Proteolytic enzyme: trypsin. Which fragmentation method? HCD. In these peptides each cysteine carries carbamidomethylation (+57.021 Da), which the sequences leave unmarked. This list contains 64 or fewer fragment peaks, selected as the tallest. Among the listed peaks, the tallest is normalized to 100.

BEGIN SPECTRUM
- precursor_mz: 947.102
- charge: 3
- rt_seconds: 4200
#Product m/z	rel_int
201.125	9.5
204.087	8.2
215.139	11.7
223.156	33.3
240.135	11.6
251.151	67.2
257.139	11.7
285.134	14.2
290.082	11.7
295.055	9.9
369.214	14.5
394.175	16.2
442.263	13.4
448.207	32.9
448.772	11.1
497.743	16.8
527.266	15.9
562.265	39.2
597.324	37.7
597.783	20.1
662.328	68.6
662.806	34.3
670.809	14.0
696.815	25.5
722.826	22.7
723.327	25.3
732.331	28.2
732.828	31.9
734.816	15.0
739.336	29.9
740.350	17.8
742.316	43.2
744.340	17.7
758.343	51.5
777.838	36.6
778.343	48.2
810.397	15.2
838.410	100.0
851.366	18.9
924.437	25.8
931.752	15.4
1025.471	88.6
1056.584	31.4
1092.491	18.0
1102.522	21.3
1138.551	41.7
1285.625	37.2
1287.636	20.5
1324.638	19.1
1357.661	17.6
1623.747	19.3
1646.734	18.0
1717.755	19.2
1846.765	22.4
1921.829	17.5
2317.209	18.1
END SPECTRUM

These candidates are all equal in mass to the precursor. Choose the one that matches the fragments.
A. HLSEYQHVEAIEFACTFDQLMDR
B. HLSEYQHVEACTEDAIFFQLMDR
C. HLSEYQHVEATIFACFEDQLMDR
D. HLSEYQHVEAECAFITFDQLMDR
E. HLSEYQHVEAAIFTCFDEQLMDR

(D)

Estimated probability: 99%
Interpreted peaks: [(201.125, "int. LS"), (215.139, "int. IT"), (223.156, "a2"), (251.151, "b2"), (290.082, "int. EC"), (448.207, "b7++"), (497.743, "b8++"), (562.265, "b9++"), (597.783, "b10++"), (662.328, "y5"), (740.350, "b6-H2O"), (742.316, "b12++"), (758.343, "b6"), (777.838, "b13++"), (778.343, "b13++ isotope"), (851.366, "b14++"), (924.437, "y7"), (1025.471, "y8"), (1138.551, "y9"), (1285.625, "y10")]